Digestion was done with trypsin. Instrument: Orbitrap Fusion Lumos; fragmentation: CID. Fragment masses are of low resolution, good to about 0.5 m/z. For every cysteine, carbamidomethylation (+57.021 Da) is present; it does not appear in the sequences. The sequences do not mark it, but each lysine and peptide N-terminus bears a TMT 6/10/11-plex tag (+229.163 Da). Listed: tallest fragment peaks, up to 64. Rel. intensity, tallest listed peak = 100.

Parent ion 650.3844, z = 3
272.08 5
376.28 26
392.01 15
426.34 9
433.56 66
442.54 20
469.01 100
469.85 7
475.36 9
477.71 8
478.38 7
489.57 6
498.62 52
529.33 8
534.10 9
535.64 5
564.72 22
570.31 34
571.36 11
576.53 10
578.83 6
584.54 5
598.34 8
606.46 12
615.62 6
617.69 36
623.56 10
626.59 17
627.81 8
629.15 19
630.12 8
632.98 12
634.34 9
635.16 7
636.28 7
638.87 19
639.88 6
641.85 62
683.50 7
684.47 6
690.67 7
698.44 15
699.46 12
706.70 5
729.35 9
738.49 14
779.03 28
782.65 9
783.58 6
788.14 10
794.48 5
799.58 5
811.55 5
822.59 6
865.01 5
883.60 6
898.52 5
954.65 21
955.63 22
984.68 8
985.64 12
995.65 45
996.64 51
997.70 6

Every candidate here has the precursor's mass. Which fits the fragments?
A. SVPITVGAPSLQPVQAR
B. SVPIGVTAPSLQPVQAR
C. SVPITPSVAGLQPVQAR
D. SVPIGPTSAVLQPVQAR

Best fit: B

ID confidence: high, 99%
Interpreted peaks:
| m/z | ion |
|---|---|
| 570.31 | y5 |
| 698.44 | y6 |
| 811.55 | y7 |
| 898.52 | y8 |
| 995.65 | y9 |
| 498.62 | y9 2+ |
| 534.10 | y10 2+ |
| 584.54 | y11 2+ |
| 634.34 | y12 2+ |
| 683.50 | b5 |
| 782.65 | b6 |
| 883.60 | b7 |
| 442.54 | b7 2+ |
| 954.65 | b8 |
| 794.48 | y7-NH3 |
| 469.01 | b8-H2O 2+ |
| 617.69 | b11-H2O 2+ |
| 626.59 | b11 2+ or b4 |
| 571.36 | y5 isotope |